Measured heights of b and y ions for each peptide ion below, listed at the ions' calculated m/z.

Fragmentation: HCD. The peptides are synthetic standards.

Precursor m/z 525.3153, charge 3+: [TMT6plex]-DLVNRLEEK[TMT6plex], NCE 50
253.163 30 y2++
345.197 999 b1
376.276 260 y1
414.250 60 b5++
458.281 819 b2
505.318 210 y2
535.314 20 b7++
557.350 360 b3
558.832 10 y7++
615.374 40 y8++
634.361 160 y3
671.393 170 b4
747.445 90 y4

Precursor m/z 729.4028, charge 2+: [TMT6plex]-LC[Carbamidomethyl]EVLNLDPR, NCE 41
175.119 380 y1
272.172 999 y2
343.254 80 b1
503.285 70 b2
632.328 210 b3
731.396 100 b4
844.480 40 b5
958.523 30 b6
1186.634 10 b8

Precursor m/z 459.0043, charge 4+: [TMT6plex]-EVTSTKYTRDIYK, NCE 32
147.113 130 y1
310.176 40 y2
359.213 140 b1
396.552 40 y9+++
425.563 20 y10+++
458.281 190 b2
459.245 999 y11+++
470.919 60 b10+++
479.753 90 y7++
508.614 20 b11+++
543.801 80 y8++
559.329 70 b3
562.968 20 b12+++
594.325 100 y9++
637.841 110 y10++
646.361 60 b4
688.364 50 y11++
705.875 30 b10++
747.409 40 b5
762.417 40 b11++
958.499 20 y7

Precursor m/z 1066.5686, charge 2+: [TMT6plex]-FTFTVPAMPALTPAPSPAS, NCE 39
177.087 30 y2
274.140 999 y3
361.172 130 y4
377.239 120 b1
458.225 450 y5
478.286 140 b2
529.262 60 y6
625.355 210 b3
626.314 200 y7
726.402 739 b4
825.471 799 b5
922.524 40 b6
993.561 300 b7
1008.536 10 y11
1124.601 200 b8
1292.691 30 b10
1405.775 10 b11

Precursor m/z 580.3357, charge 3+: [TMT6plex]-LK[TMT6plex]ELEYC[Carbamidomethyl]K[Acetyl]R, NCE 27
175.119 370 y1
343.254 160 b1
345.224 70 y2
350.760 150 b2++
415.281 789 b3++
471.823 380 b4++
505.255 50 y3
536.344 999 b5++
617.876 270 b6++
668.318 280 y4
697.891 240 b7++
698.876 260 y8++
782.944 190 b8++
797.361 170 y5
910.445 170 y6
1039.488 60 y7

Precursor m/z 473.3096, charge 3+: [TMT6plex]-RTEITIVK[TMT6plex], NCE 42
193.639 80 b1++
238.176 10 y2++
244.163 50 b2++
308.684 509 b3++
365.226 60 b4++
376.276 999 y1
386.271 90 b1
415.750 230 b5++
472.292 90 b6++
475.344 799 y2
487.319 40 b2
521.827 30 b7++
588.428 170 y3
616.362 130 b3
689.476 140 y4
729.446 40 b4
830.493 110 b5
943.577 50 b6
1042.646 20 b7

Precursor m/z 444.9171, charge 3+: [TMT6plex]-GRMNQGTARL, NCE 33
132.102 200 y1
222.150 200 b2++
344.692 200 b4++
359.240 400 y3
460.288 400 y4
487.756 799 b7++
517.309 999 y5
523.274 999 b8++
523.780 400 y9++
645.368 200 y6

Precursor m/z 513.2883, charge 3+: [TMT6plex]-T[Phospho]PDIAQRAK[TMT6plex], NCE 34
302.211 20 y3++
366.240 20 y4++
376.276 130 y1
401.758 80 y5++
411.184 250 b1
447.313 120 y2
458.301 999 y6++
515.814 30 y7++
546.276 30 b7++
564.340 789 y8++
623.264 170 b3
736.348 40 b4
807.385 20 b5

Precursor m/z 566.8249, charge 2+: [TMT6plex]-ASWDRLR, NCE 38
175.119 869 y1
288.203 519 y2
301.207 350 b1
388.239 210 b2
423.227 360 b5++
444.304 659 y3
479.769 490 b6++
574.319 150 b3
689.346 999 b4
832.442 150 y6
845.447 140 b5

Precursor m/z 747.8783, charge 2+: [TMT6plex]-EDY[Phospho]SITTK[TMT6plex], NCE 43
359.213 440 b1
376.276 609 y1
474.240 999 b2
477.323 460 y2
578.371 559 y3
691.455 110 y4
717.269 160 b3
778.487 110 y5
804.301 350 b4
917.385 150 b5
1018.433 40 b6
1021.517 100 y6
1119.481 20 b7
1136.544 50 y7

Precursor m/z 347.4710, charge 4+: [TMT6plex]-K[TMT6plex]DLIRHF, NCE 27
166.086 300 y1
294.218 60 b1++
303.145 70 y2
343.211 190 y5++
351.731 999 b2++
362.246 539 b5+++
407.933 559 b6+++
408.273 669 b3++
459.246 210 y3
464.815 130 b4++
542.866 559 b5++
572.330 70 y4
702.455 20 b2
800.441 20 y6
928.623 20 b4

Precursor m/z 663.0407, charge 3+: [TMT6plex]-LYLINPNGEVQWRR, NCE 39
175.119 489 y1
259.153 42 y3++
331.220 42 y2
343.254 361 b1
372.717 170 y5++
465.749 64 y7++
506.318 680 b2
517.299 42 y3
571.297 319 y9++
619.402 999 b3
628.318 234 y10++
684.860 64 y11++
732.486 404 b4
741.402 64 y12++
744.426 42 y5
822.934 149 y13++
846.529 361 b5
907.002 85 b13++
930.490 64 y7
1044.533 21 y8
1141.586 64 y9
1255.629 21 y10

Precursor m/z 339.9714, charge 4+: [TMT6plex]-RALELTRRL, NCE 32
132.102 30 y1
193.639 290 b1++
222.656 50 y3++
229.158 80 b2++
273.180 310 y4++
285.700 280 b3++
288.203 130 y2
329.722 380 y5++
350.221 999 b4++
357.228 130 b7+++
394.243 679 y6++
406.763 140 b5++
409.261 40 b8+++
450.785 240 y7++
457.287 40 b6++
486.303 280 y8++
535.338 50 b7++
570.393 20 b3
699.435 40 b4

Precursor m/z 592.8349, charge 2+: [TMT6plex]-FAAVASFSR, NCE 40
175.119 999 y1
262.151 130 y2
333.682 40 y6++
369.201 30 y7++
377.239 360 b1
409.219 50 y3
448.276 350 b2
496.251 50 y4
519.313 529 b3
567.289 90 y5
618.381 370 b4
666.357 60 y6
689.418 250 b5
737.394 110 y7
776.450 140 b6
808.431 140 y8